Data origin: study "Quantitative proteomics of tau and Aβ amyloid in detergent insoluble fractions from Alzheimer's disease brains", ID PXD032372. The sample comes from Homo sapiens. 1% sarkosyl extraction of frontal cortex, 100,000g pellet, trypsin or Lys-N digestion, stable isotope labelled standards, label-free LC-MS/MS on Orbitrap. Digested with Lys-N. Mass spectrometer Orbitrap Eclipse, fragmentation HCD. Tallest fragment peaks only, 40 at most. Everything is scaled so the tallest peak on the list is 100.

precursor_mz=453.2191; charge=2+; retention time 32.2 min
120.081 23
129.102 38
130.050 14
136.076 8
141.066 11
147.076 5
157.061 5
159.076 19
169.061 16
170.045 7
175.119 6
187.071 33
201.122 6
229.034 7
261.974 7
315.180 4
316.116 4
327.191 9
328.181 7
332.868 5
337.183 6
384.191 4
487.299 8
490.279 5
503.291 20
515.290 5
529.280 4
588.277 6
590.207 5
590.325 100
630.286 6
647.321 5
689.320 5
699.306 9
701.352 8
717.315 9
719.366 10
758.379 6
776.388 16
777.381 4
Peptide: [+42.0106]-SGESARSLG, near certain, 99%
PTMs: acetylation on the N-terminus
Formula: C35H60N12O16
Calculated monoisotopic mass: 904.4250 Da
Mass error: -1.5 ppm
Share of listed intensity explained: 59%
Bond coverage: 6 of 8
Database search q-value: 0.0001
Protein's organism: Homo sapiens
Marked peaks:
503.291 y5
590.325 y6
719.366 y7
776.388 y8
130.050 b1
187.071 b2
316.116 b3
630.286 b6
717.315 b7
701.352 y7-H2O
758.379 y8-H2O
169.061 b2-H2O
699.306 b7-H2O
159.076 a2
689.320 a7
201.122 internal SL